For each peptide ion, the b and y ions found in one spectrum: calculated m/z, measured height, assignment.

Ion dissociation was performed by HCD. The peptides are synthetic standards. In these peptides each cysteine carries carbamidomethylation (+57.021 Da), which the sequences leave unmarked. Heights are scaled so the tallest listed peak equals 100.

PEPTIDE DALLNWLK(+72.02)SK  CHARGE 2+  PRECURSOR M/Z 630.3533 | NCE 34
147.11; 22% (y1) / 187.07; 78% (b2) / 234.14; 25% (y2) / 300.16; 83% (b3) / 413.24; 3% (b4) / 434.26; 66% (y3)
547.34; 51% (y4) / 713.36; 3% (b6) / 733.42; 50% (y5) / 847.47; 100% (y6) / 960.55; 61% (y7) / 1073.64; 9% (y8)

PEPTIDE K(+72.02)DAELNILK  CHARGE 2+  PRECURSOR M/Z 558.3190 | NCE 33
147.11; 23% (y1) / 244.17; 2% (y4^2) / 260.20; 31% (y2) / 316.15; 1% (b2) / 373.28; 12% (y3) / 387.19; 10% (b3)
458.26; 1% (y8^2) / 487.32; 22% (y4) / 516.23; 6% (b4) / 600.41; 26% (y5) / 629.31; 1% (b5) / 729.45; 30% (y6)
743.36; 19% (b6) / 856.44; 5% (b7) / 915.51; 100% (y8)

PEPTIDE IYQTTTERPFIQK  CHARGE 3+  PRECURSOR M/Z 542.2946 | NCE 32
138.09; 1% (y2^2) / 147.11; 100% (y1) / 268.17; 1% (y4^2) / 275.17; 24% (y2) / 277.15; 22% (b2) / 394.74; 1% (y6^2)
405.21; 13% (b3) / 459.26; 6% (y7^2) / 506.26; 6% (b4) / 509.79; 7% (y8^2) / 535.32; 1% (y4) / 560.31; 12% (y9^2)
610.84; 54% (y10^2) / 619.31; 1% (b10^2) / 632.38; 10% (y5) / 674.86; 55% (y11^2) / 675.86; 17% (b11^2) / 739.89; 3% (b12^2)
756.40; 73% (y12^2) / 788.48; 5% (y6) / 837.40; 14% (b7) / 917.52; 2% (y7) / 1018.57; 6% (y8) / 1119.62; 16% (y9)
1220.66; 26% (y10) / 1237.62; 5% (b10)

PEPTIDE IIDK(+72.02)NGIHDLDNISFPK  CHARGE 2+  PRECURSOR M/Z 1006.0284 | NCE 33
147.11; 20% (y1) / 227.18; 6% (b2) / 244.17; 100% (y2) / 342.20; 4% (b3) / 391.23; 20% (y3) / 478.27; 17% (y4)
482.27; 6% (b8^2) / 542.32; 3% (b4) / 591.35; 3% (y5) / 593.30; 4% (y10^2) / 653.84; 4% (b11^2) / 656.36; 3% (b5)
678.35; 2% (y12^2) / 705.39; 11% (y6) / 710.86; 7% (b12^2) / 713.38; 8% (b6) / 735.37; 4% (y13^2) / 767.40; 3% (b13^2)
810.92; 2% (b14^2) / 820.42; 4% (y7) / 835.43; 7% (y14^2) / 892.94; 10% (y15^2) / 933.50; 9% (y8) / 949.49; 3% (y16^2)
963.53; 10% (b8) / 1048.53; 11% (y9) / 1078.55; 12% (b9) / 1185.59; 35% (y10) / 1191.64; 8% (b10) / 1298.67; 4% (y11)
1306.66; 14% (b11) / 1355.70; 12% (y12) / 1420.71; 16% (b12) / 1469.74; 9% (y13) / 1533.79; 9% (b13) / 1620.82; 7% (b14)
1767.89; 7% (b15) / 1784.88; 4% (y15)

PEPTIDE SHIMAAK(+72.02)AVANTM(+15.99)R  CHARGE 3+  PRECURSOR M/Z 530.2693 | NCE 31
161.58; 3% (y2^2) / 175.12; 100% (y1) / 212.10; 3% (y3^2) / 225.10; 27% (b2) / 269.13; 3% (y4^2) / 306.15; 4% (b6^2)
322.15; 36% (y2) / 338.18; 69% (b3) / 354.18; 9% (y6^2) / 406.21; 14% (b7^2) / 423.20; 9% (y3) / 441.73; 11% (b8^2)
469.22; 21% (b4) / 526.78; 4% (b10^2) / 537.24; 12% (y4) / 540.26; 19% (b5) / 608.28; 39% (y5) / 611.30; 32% (b6)
682.85; 2% (y12^2) / 707.35; 16% (y6) / 778.39; 21% (y7) / 811.41; 22% (b7) / 882.45; 26% (b8) / 978.50; 1% (y8)
981.52; 3% (b9) / 1120.58; 2% (y10)

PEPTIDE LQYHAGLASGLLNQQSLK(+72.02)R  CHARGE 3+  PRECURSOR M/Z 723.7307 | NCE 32
175.12; 100% (y1) / 242.15; 22% (b2) / 288.18; 1% (y4^2) / 375.24; 36% (y2) / 392.21; 8% (b7^2) / 405.21; 9% (b3)
416.24; 5% (y6^2) / 471.25; 9% (b9^2) / 473.26; 11% (y7^2) / 488.32; 20% (y3) / 499.76; 4% (b10^2) / 529.80; 10% (y8^2)
556.30; 16% (b11^2) / 575.35; 65% (y4) / 612.84; 13% (b12^2) / 613.31; 43% (b5) / 669.86; 7% (b13^2) / 670.33; 27% (b6)
703.41; 62% (y5) / 733.89; 5% (b14^2) / 778.94; 1% (y14^2) / 783.41; 17% (b7) / 814.46; 19% (y15^2) / 831.47; 35% (y6)
841.44; 5% (b16^2) / 854.45; 11% (b8) / 945.51; 82% (y7) / 964.52; 7% (y17^2) / 998.51; 51% (b10) / 1058.60; 7% (y8)
1111.59; 49% (b11) / 1224.67; 4% (b12) / 1228.70; 3% (y10) / 1315.73; 1% (y11) / 1338.72; 3% (b13) / 1466.78; 1% (b14)

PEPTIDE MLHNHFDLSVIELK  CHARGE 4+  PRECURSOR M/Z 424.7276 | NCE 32
147.11; 100% (y1) / 245.13; 7% (b2) / 251.67; 6% (y4^2) / 260.20; 49% (y2) / 301.20; 2% (y5^2) / 317.15; 7% (b5^2)
365.84; 3% (b9^3) / 389.24; 26% (y3) / 390.68; 3% (b6^2) / 401.26; 1% (y7^2) / 448.20; 45% (b7^2) / 502.32; 60% (y4)
504.74; 24% (b8^2) / 517.27; 1% (b13^3) / 548.26; 29% (b9^2) / 597.79; 12% (b10^2) / 601.39; 6% (y5) / 633.29; 4% (b5)
654.33; 1% (b11^2) / 657.86; 1% (y11^2) / 688.42; 1% (y6) / 780.36; 1% (b6) / 895.39; 9% (b7) / 916.53; 1% (y8)
1008.47; 2% (b8) / 1095.50; 3% (b9)

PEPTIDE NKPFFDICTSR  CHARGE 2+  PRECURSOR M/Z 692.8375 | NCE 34
175.12; 11% (y1) / 243.15; 6% (b2) / 363.20; 1% (y3) / 523.23; 4% (y4) / 571.77; 6% (y9^2) / 635.82; 3% (y10^2)
636.31; 16% (y5) / 751.34; 8% (y6) / 898.41; 20% (y7) / 1045.48; 17% (y8) / 1142.53; 100% (y9)

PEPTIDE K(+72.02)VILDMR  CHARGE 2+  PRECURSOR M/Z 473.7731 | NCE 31
175.12; 34% (y1) / 300.19; 39% (b2) / 306.16; 73% (y2) / 324.18; 1% (y5^2) / 413.28; 15% (b3) / 421.19; 11% (y3)
526.36; 1% (b4) / 534.27; 22% (y4) / 641.39; 2% (b5) / 647.35; 100% (y5)

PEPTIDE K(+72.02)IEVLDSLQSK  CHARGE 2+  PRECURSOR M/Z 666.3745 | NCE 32
147.11; 18% (y1) / 234.14; 16% (y2) / 314.21; 54% (b2) / 362.20; 26% (y3) / 429.23; 7% (b7^2) / 443.25; 40% (b3)
475.29; 9% (y4) / 542.32; 6% (b4) / 562.32; 17% (y5) / 566.32; 1% (y10^2) / 655.40; 2% (b5) / 677.35; 33% (y6)
790.43; 38% (y7) / 889.50; 26% (y8) / 970.55; 2% (b8) / 1018.54; 100% (y9) / 1131.63; 14% (y10)

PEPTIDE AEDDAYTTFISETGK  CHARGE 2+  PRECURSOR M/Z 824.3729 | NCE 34
147.11; 23% (y1) / 201.09; 62% (b2) / 204.13; 24% (y2) / 305.18; 49% (y3) / 316.11; 27% (b3) / 431.14; 24% (b4)
434.22; 16% (y4) / 502.18; 13% (b5) / 521.26; 90% (y5) / 634.34; 37% (y6) / 781.41; 41% (y7) / 882.46; 42% (y8)
983.50; 100% (y9) / 1146.57; 62% (y10) / 1217.60; 25% (y11) / 1332.63; 14% (y12) / 1447.66; 15% (y13)